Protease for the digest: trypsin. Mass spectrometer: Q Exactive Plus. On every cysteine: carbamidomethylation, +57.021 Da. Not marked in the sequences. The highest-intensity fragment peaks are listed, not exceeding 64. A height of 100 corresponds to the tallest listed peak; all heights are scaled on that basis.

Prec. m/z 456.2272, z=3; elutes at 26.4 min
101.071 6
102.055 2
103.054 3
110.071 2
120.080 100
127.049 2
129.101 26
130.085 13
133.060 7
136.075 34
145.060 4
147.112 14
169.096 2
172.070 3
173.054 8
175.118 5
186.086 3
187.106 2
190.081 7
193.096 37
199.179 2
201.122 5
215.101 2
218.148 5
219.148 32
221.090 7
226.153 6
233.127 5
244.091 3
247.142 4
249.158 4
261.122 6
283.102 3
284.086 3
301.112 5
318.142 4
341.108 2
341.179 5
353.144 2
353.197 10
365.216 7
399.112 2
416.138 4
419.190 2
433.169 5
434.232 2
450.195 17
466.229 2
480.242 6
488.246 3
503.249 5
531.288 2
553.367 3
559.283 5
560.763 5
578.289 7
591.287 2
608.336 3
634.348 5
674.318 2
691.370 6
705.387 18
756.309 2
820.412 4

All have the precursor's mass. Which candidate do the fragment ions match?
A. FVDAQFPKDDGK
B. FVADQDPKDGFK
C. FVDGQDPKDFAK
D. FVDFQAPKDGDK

Answer: C

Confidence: 99%
Assignments: 101.071: imm Q, 120.080: imm F, 129.101: y1-H2O, 130.085: y1-NH3, 145.060: internal DG-CO, 147.112: y1, 173.054: internal DG, 186.086: internal GQ, 187.106: internal VD-CO, 201.122: y2-NH3, 215.101: internal VD, 218.148: y2, 219.148: a2, 226.153: internal PK, 244.091: internal QD, 247.142: b2, 301.112: internal DGQ, 341.179: internal DPK, 353.197: y6++, 365.216: y3, 416.138: internal DGQD, 419.190: b4, 466.229: y8-NH3++, 480.242: y4, 488.246: internal PKDF, 503.249: y9++, 559.283: internal PKDFA, 560.763: y10++, 608.336: y5, 705.387: y6, 820.412: y7